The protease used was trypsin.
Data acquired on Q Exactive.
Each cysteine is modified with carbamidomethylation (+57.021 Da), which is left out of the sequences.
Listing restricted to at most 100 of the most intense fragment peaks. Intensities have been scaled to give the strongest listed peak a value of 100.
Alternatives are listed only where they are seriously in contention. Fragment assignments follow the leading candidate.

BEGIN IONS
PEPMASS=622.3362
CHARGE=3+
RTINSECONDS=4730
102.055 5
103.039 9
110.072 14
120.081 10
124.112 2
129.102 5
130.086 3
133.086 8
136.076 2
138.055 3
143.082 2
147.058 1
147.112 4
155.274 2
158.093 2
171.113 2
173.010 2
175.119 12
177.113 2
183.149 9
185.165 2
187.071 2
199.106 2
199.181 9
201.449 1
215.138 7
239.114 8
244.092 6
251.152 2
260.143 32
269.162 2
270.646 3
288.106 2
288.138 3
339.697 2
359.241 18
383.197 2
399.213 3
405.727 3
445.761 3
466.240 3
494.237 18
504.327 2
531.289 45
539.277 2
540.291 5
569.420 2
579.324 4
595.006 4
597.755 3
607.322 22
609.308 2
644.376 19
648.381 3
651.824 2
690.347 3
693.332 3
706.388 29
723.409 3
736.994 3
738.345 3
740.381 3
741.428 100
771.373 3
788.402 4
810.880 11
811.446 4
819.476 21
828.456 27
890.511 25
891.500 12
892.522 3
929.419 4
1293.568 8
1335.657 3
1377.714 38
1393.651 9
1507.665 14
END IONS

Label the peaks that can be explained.
741.43 [y7], 531.29 [y5], 706.39 [b6], 828.46 [y8], 890.51 [b8], 607.32 [b5], 819.48 [b7], 644.38 [y6], 359.24 [y3], 494.24 [b4], 110.07 [imm H], 175.12 [y1], 244.09 [b2], 579.32 [a5], 405.73 [y8-H2O²⁺], 445.76 [b8²⁺], 466.24 [a4], 723.41 [y7-H2O], 251.15 [int LH], 158.09 [y1-NH3], 171.11 [int IG], 187.07 [int DA]

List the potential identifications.
DQLHIVLAM(+15.99)SPIGDALR, probability 0.99